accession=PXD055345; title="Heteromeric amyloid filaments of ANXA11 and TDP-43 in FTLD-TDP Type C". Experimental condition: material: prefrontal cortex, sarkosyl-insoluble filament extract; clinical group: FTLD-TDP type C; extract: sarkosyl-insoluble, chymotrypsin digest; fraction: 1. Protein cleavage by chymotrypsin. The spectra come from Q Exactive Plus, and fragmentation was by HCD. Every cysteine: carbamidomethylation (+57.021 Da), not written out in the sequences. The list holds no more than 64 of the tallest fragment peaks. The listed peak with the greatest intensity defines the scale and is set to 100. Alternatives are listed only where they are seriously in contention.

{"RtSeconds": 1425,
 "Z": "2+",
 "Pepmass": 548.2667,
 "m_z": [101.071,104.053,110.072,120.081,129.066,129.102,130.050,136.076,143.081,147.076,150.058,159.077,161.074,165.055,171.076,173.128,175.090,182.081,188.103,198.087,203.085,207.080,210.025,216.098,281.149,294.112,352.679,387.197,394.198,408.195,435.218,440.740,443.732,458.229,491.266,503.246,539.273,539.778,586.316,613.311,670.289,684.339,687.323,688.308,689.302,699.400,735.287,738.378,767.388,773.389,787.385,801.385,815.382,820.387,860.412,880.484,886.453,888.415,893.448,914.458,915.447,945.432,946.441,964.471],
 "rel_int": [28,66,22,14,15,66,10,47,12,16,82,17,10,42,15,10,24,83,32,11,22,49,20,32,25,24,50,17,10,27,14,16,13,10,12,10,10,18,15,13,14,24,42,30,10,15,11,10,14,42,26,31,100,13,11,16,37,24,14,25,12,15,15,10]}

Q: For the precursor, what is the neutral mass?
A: Computed: 1094.519 Da. Method: (m/z − 1.00728) × 2.

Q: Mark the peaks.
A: 182.081 [y(1)] | 281.149 [y(2)] | 893.448 [y(7)] | 203.085 [b(2)] | 687.323 [b(6)] | 815.382 [b(7)] | 408.195 [b(7)^2+] | 914.458 [b(8)] | 175.090 [a(2)] | 787.385 [a(7)] | 886.453 [a(8)] | 101.071 [imm Q] | 104.053 [imm M] | 136.076 [imm Y]

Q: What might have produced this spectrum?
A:
1. MAAREQQVY - 99%

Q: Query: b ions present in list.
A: b2, b6, b7 and b8.

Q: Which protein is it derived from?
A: Mitofusin-2 (MFN2, O95140), residues 381 to 389.